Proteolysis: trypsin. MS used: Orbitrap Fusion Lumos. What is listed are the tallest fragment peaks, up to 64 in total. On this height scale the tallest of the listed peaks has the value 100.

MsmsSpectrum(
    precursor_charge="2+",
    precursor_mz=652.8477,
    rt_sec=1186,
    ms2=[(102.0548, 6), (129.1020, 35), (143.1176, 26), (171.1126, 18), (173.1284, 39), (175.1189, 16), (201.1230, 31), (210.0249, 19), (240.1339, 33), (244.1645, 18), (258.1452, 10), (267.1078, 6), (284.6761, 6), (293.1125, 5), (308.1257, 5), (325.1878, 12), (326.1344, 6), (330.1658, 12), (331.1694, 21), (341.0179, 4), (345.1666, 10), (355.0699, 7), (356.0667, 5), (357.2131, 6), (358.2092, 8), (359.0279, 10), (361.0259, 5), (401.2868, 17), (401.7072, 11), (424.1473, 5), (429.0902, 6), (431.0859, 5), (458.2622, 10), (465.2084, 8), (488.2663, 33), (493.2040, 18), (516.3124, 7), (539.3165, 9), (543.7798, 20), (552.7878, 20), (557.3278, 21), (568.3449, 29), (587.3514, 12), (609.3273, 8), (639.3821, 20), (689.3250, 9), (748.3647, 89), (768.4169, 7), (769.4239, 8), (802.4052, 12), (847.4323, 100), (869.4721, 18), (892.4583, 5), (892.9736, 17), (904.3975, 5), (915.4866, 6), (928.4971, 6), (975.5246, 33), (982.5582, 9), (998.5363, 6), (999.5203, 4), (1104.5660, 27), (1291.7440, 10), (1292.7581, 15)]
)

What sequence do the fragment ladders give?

The precursor ion at m/z 652.8477 carries charge 2+, so its neutral mass is 1303.681 Da.

Series: y; read from: C-terminus; start: water plus a proton (19.018):
y1 175.1189: +156.1011 = R
y3 401.2868: +226.1679 = possibly L/I + L/I
y4 516.3124: +115.0256 = D
y5 587.3514: +71.0390 = A
y6 748.3647: +161.0133 = C(+58.01)
y7 847.4323: +99.0676 = V
y8 975.5246: +128.0923 = K
y9 1104.5660: +129.0414 = E
MH+ minus the last y ion: 200.12 = a gap, perhaps L/I + S, or T + V

The b ladder begins at 1.007 (a proton) and is read from the N-terminus:
b2 201.1230: +200.1157 = a gap, perhaps L/I + S, or T + V
b3 330.1658: +129.0428 = E
b4 458.2622: +128.0964 = K
b5 557.3278: +99.0656 = V
b? 904.3975: +347.0697 = an unresolved gap
Gap between the last b ion and the whole peptide (MH+, less water): 382.28 = an unresolved gap

That gives <200.1157>EKVC(cm)AD<226.1679>R; these steps do not settle the rest.

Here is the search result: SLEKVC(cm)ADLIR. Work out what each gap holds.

200.1157 Da is SL, whose residues add up to 200.116.
226.1679 Da is LI, whose residues add up to 226.168.
Calculated mass 1303.681 Da; observed 1303.681 Da.

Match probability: 0.99
Peak assignments: 847.4323: y7, 748.3647: y6, 173.1284: a2, 240.1339: EK-H2O internal, 975.5246: y8, 488.2663: y8++, 201.1230: b2, 1104.5660: y9, 557.3278: b5, 552.7878: y9++, 543.7798: y9-H2O++, 401.2868: y3, 175.1189: y1, 587.3514: y5, 330.1658: b3, 458.2622: b4, 258.1452: EK internal, 539.3165: b5-H2O, 609.3273: y10++, 516.3124: y4, 102.0548: immonium E, 357.2131: EKV internal, 904.3975: b8